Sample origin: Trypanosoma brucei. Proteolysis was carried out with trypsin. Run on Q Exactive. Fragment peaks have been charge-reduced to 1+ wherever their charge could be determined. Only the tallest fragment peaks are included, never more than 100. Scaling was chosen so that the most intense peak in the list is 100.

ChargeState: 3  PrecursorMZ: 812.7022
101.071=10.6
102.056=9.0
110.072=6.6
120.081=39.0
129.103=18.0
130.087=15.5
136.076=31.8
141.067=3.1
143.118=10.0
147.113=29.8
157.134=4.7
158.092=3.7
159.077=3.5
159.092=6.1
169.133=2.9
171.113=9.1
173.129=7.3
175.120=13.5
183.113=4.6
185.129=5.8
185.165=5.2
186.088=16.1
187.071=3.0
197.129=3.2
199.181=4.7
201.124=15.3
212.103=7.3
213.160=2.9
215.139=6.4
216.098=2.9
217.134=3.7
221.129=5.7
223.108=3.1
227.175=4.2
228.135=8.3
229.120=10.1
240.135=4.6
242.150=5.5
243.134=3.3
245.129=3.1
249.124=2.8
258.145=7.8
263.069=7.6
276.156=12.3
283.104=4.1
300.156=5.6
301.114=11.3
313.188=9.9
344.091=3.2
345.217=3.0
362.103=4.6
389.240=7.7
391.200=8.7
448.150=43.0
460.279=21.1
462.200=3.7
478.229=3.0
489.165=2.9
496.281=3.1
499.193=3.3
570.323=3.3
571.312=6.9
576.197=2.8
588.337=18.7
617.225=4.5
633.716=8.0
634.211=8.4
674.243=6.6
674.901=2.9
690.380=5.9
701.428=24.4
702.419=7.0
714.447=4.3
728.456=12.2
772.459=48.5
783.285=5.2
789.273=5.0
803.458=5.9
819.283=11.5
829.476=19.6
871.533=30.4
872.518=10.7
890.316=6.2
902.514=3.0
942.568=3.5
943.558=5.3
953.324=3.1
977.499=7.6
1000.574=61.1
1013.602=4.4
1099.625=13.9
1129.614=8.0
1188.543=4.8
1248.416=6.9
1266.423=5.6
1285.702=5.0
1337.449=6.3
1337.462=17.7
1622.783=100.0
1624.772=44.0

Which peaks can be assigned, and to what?
147.113 y1 +K; 276.156 y2 +E; 389.240 y3 +L; 460.279 y4 +A; 588.337 y5 +Q; 701.428 y6 +L; 772.459 y7 +A; 871.533 y8 +V; 1000.574 y9 +E; 1285.702 y12 +DAV; 186.088 b2 +NA; 301.114 b3 +D; 448.150 b4 +M[Oxidation]; 674.243 b6 +PE; 789.273 b7 +D; 1266.423 b11; 1337.462 b12 +A; 129.103 y1-H2O; 130.087 y1-NH3; 258.145 y2-H2O; 570.323 y5-H2O; 571.312 y5-NH3; 283.104 b3-H2O; 1248.416 b11-H2O; 158.092 a2; 300.156 internal AVE; 313.188 internal ALQ; 489.165 internal DM[Oxidation]PE; 617.225 internal PEDM[Oxidation]Q; 101.071 Imm-Q; 102.056 Imm-E

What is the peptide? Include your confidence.
NADM[Oxidation]PEDM[Oxidation]QSDAVEVALQALEK
Conf.: almost certain

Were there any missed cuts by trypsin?
None present.

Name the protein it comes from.
Dynein light chain (Tb11.0845, Q4FKD8), residues 11 to 32.